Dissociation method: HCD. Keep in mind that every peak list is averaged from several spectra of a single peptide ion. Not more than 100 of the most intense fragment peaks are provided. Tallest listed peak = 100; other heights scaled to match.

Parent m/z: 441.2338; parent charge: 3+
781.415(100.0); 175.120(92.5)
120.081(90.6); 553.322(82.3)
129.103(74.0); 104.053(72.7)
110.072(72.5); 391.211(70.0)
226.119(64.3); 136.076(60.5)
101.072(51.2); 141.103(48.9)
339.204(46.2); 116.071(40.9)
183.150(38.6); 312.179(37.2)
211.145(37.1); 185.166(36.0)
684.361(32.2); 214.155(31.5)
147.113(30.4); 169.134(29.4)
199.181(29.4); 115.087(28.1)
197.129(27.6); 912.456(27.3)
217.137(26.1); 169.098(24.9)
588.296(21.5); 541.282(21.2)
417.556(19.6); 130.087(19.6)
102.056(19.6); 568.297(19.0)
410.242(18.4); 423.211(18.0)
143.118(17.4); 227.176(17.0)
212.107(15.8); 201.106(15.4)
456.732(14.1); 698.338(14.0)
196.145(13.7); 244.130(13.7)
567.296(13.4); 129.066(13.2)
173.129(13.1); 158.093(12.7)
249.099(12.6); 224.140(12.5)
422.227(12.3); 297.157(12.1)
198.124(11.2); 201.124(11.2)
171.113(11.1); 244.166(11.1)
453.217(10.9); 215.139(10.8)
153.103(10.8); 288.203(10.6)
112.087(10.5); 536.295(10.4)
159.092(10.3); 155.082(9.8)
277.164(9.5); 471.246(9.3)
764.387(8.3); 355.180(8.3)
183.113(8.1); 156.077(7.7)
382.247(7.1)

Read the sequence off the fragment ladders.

The precursor has m/z 441.2338 and charge 3+, which gives a neutral mass of 1320.680 Da.

y series, reading in from the C-terminus, initial value water plus a proton (19.018):
y1 175.120: +156.102 = R
y2 312.179: +137.059 = H
y4 553.322: +241.143 = a gap, perhaps L/I + Q
y5 684.361: +131.039 = M
y6 781.415: +97.054 = P
y7 912.456: +131.041 = M
Interval from the last y ion to the full peptide (MH+): 409.23 = unidentified residues

b series (read from the N-terminus; start 1.007, a proton):
b2 169.098: +168.091 = a gap, perhaps A + P
b3 297.157: +128.059 = Q
b4 410.242: +113.085 = L/I
b5 541.282: +131.040 = M

That gives [168.091 Da]QLMPM[241.143 Da]HR; these steps do not settle the rest. I and L are not distinguished.

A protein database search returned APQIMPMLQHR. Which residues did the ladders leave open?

168.091: AP, 168.090 by calculation
241.143: LQ, 241.143 by calculation
The peptide's calculated mass is 1320.679 Da.

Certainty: 99%
Fragment matches: 175.12 [y1], 312.18 [y2], 553.32 [y4], 277.16 [y4++], 684.36 [y5], 781.42 [y6], 391.21 [y6++], 912.46 [y7], 456.73 [y7++], 417.56 [y10+++], 169.10 [b2], 297.16 [b3], 410.24 [b4], 541.28 [b5], 158.09 [y1-NH3], 422.23 [y3-H2O], 423.21 [y3-NH3], 212.11 [y3-NH3++], 536.30 [y4-NH3], 764.39 [y6-NH3], 141.10 [a2], 382.25 [a4], 198.12 [internal PQ-CO], 226.12 [internal PQ], 339.20 [internal PQI], 567.30 [internal PQIMP], 698.34 [internal PQIMPM], 101.07 [immonium Q], 104.05 [immonium M], 110.07 [immonium H], 112.09 [immonium R-NH3]